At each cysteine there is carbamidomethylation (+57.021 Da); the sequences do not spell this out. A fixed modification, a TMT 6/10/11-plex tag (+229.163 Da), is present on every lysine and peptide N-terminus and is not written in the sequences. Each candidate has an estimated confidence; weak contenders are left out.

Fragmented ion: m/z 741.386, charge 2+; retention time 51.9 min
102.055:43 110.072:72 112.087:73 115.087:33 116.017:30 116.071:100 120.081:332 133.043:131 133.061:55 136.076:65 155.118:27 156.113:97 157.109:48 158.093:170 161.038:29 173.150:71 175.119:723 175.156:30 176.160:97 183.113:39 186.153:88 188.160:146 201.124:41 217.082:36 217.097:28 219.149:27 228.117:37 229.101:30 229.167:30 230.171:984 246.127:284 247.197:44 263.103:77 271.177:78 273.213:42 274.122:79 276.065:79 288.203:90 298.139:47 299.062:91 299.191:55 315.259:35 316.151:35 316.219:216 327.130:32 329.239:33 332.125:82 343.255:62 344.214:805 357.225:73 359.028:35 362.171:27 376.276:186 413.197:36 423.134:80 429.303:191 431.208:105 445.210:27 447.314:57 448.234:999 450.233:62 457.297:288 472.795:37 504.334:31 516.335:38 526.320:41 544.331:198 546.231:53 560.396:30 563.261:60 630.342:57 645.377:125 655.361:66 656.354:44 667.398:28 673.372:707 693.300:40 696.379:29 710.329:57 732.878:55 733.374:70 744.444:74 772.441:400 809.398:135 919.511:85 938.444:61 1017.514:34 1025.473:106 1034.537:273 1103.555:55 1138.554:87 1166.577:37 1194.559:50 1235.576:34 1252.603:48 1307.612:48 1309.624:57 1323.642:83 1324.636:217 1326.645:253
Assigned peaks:
* 102.055 = imm(E)
* 112.087 = imm(R-NH3)
* 120.081 = imm(F)
* 133.043 = imm(C(cam))
* 157.109 = y1-H2O+
* 158.093 = y1-NH3+
* 175.119 = y1+
* 183.113 = int. LS-H2O
* 201.124 = int. LS
* 217.082 = int. SE
* 230.171 = whole tag
* 246.127 = int. CI-CO
* 263.103 = int. FD
* 271.177 = y2-NH3+
* 274.122 = int. CI
* 276.065 = int. DC
* 288.203 = y2+
* 298.139 = int. SEV-H2O
* 316.151 = int. SEV
* 316.219 = a1+
* 344.214 = b1+
* 362.171 = int. VFD
* 423.134 = int. FDC
* 429.303 = a2+
* 431.208 = y3-NH3+
* 448.234 = y3+
* 457.297 = b2+
* 516.335 = a3+
* 526.320 = b3-H2O+
* 544.331 = b3+
* 546.231 = y4-NH3+
* 563.261 = y4+
* 645.377 = a4+
* 655.361 = b4-H2O+
* 673.372 = b4+
* 693.300 = y5-NH3+
* 710.329 = y5+
* 732.878 = prec-NH3++
* 733.374 = prec-NH3++ iso1
* 744.444 = a5+
* 772.441 = b5+
* 809.398 = y6+
* 919.511 = b6+
* 938.444 = y7+
* 1017.514 = b7-NH3+
* 1025.473 = y8+
* 1034.537 = b7+
* 1138.554 = y9+
* 1166.577 = a8+
* 1194.559 = b8+
Shortlist:
* NLSEVFDCIR (99%)
Molecular formula: C61[13C]4H105N16[15N]O20S | Intensity explained: 74% | Bonds covered: 9 of 9 | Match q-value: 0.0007 | Protein: Kelch-like protein 41 (Klhl41, A2AUC9) | Location: 214-223 | Organism: Mus musculus | Precursor neutral mass: 1480.757 Da | Order taken from the database: none

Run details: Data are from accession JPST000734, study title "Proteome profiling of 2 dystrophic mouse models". Species of origin: Mus musculus. Protease for the digest: trypsin. Data were collected with HCD fragmentation on Q Exactive.